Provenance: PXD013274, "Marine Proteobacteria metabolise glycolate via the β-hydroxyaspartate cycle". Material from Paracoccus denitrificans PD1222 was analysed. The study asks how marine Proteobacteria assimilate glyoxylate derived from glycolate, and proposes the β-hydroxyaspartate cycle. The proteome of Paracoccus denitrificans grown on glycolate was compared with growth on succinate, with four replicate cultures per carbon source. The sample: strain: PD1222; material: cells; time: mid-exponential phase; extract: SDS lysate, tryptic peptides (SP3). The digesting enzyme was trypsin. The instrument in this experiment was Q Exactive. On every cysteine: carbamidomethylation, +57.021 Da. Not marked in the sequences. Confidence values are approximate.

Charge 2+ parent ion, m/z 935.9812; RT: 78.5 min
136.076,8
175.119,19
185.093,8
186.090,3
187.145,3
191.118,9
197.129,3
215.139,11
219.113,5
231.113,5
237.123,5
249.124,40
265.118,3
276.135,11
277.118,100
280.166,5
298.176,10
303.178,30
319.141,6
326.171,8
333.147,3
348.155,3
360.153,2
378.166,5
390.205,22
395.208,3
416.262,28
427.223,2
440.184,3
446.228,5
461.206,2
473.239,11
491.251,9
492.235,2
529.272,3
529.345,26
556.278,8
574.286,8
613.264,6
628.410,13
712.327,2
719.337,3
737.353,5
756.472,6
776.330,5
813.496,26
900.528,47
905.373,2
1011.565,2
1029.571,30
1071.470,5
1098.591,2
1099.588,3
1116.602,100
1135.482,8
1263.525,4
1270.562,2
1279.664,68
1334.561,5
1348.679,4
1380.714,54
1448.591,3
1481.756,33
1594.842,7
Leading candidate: FELTTYSESGQVLIQR
Assignment confidence: 99%
Mods: none
Precursor mass error: +0.3 ppm
Intensity explained: 82%
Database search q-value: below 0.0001
Neutral mass: 1869.948 Da
Order taken from the database: F1-E2
Annotated peaks:
136.076,8 immonium Y
175.119,19 y1
185.093,8 ?
186.090,3 ?
187.145,3 int(LT-CO)
191.118,9 ?
197.129,3 int(LT-H2O)
215.139,11 int(LT)
219.113,5 ?
231.113,5 ?
237.123,5 int(TY-CO)
249.124,40 a2
265.118,3 int(TY)
276.135,11 ?
277.118,100 b2
280.166,5 ?
298.176,10 ?
303.178,30 y2
319.141,6 ?
326.171,8 ?
333.147,3 ?
348.155,3 ?
360.153,2 ?
378.166,5 ?
390.205,22 b3
395.208,3 ?
416.262,28 y3
427.223,2 ?
440.184,3 ?
446.228,5 ?
461.206,2 ?
473.239,11 b4-H2O
491.251,9 b4
492.235,2 ?
529.272,3 ?
529.345,26 y4
556.278,8 ?
574.286,8 b5-H2O
613.264,6 ?
628.410,13 y5
712.327,2 ?
719.337,3 ?
737.353,5 b6-H2O
756.472,6 y6
776.330,5 ?
813.496,26 y7
900.528,47 y8
905.373,2 ?
1011.565,2 y9-H2O
1029.571,30 y9
1071.470,5 ?
1098.591,2 y10-H2O
1099.588,3 y10-H2O iso1
1116.602,100 y10
1135.482,8 ?
1263.525,4 ?
1270.562,2 ?
1279.664,68 y11
1334.561,5 ?
1348.679,4 ?
1380.714,54 y12
1448.591,3 ?
1481.756,33 y13
1594.842,7 y14
Looks chimeric with: AFGFNAQTEEYGDM(ox)FK [z=2] - b2 = 219.113, b3 = 276.135, y5 = 613.264, y6 = 776.330, y7 = 905.373, y10 = 1263.525, y11 = 1334.561